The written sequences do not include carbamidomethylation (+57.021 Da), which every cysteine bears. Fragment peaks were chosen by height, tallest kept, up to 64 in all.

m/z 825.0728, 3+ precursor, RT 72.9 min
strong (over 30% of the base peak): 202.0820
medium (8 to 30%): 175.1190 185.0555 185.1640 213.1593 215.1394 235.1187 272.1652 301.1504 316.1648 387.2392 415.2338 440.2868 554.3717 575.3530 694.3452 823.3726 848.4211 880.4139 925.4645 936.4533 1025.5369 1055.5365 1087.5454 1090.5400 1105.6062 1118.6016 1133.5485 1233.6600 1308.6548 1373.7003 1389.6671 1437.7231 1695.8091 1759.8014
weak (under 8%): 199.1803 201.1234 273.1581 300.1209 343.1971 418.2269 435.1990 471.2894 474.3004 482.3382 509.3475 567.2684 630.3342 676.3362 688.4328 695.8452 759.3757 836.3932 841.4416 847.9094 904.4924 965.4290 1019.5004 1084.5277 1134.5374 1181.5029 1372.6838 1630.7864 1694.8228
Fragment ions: 175.1190 is y1, 185.0555 is b2-NH3, 202.0820 is b2, 273.1581 is a3, 301.1504 is b3, 316.1648 is int PAF, 415.2338 is int VPAF, 435.1990 is int PHAE, 630.3342 is y6-CH4SO, 694.3452 is y6, 759.3757 is y7-CH4SO, 823.3726 is y7, 936.4533 is y8, 1019.5004 is y9-CH4SO, 1090.5400 is y10-CH4SO, 1372.6838 is b14-H2O, 1373.7003 is b14-NH3, 1694.8228 is y16-CH4SO
First choice: SNVPAFVPHAEGLAM[Oxidation]LEAM[Oxidation]GFPR (90%)
Chemical formula: C110H169N29O32S2 | Calculated mass: 2472.1930 Da | Error: +1.4 ppm | Explained intensity: 35% | Backbone bonds with an ion: 6 of 22 | Source protein: Ubiquitin carboxyl-terminal hydrolase (SMACR_09023, A0A8S8ZXH7) | Location: 580-602 | Taxon: Sordaria macrospora | Measured neutral mass: 2472.197 Da | Order not fixed by the main ion series: S1-N2, P4-M15, A18-P22

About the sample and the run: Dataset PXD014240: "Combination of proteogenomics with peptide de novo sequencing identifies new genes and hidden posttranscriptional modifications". Sample species: Sordaria macrospora. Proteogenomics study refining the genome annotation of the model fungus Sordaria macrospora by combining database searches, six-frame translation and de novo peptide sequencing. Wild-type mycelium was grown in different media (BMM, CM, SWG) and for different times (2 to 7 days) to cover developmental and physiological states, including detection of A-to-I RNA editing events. Sample conditions: strain: R19027 (wild type); genotype: wild type; genome: PRJNA391581; material: mycelium; time: 7 days; medium: BMM liquid medium; method: trypsin digestion, pH 8. Digested with trypsin.